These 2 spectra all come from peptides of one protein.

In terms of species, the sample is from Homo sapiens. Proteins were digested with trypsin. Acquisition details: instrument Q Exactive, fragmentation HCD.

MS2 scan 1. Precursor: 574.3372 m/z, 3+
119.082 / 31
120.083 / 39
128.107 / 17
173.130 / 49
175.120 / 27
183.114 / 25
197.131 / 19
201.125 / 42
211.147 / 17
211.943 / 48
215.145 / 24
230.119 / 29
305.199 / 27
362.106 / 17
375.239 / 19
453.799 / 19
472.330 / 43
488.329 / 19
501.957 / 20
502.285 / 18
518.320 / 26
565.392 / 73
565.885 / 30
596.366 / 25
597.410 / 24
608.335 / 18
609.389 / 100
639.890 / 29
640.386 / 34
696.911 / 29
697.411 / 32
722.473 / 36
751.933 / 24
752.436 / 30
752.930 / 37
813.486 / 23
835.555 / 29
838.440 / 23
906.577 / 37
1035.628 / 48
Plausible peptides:
* VTQNSGVEALIHAILR - 99%
What each peak is: 175.120 = y1 | 472.330 = y4 | 609.389 = y5 | 305.199 = y5^2+ | 722.473 = y6 | 835.555 = y7 | 906.577 = y8 | 453.799 = y8^2+ | 1035.628 = y9 | 518.320 = y9^2+ | 596.366 = y11^2+ | 639.890 = y12^2+ | 696.911 = y13^2+ | 201.125 = b2 | 751.933 = y14-H2O^2+ | 752.436 = y14-NH3^2+ | 183.114 = b2-H2O | 173.130 = a2 | 640.386 = y12^2+ isotope | 697.411 = y13^2+ isotope

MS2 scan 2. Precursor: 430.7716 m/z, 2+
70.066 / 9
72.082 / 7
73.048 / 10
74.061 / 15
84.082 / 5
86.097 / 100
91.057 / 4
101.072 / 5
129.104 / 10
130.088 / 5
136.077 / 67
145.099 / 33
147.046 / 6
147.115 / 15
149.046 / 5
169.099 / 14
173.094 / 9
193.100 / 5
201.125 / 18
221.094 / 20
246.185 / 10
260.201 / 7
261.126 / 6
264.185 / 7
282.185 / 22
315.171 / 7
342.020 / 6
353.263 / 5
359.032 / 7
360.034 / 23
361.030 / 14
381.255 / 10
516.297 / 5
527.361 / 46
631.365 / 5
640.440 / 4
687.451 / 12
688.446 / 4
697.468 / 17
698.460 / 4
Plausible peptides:
* YGIPAIVK - 99%
What each peak is: 147.115 = y1 | 246.185 = y2 | 527.361 = y5 | 264.185 = y5^2+ | 640.440 = y6 | 697.468 = y7 | 221.094 = b2 | 129.104 = y1-H2O | 130.088 = y1-NH3 | 193.100 = a2 | 169.099 = int(PA) | 282.185 = int(IPA) | 381.255 = int(PAIV) | 70.066 = imm. P | 72.082 = imm. V | 84.082 = imm. K-NH3 | 86.097 = imm. L/I | 136.077 = imm. Y

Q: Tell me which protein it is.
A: Junction plakoglobin (JUP, P14923).

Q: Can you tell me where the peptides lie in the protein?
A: VTQNSGVEALIHAILR (429-444), YGIPAIVK (480-487).

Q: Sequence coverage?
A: 24 of 745 amino acid residues (3%).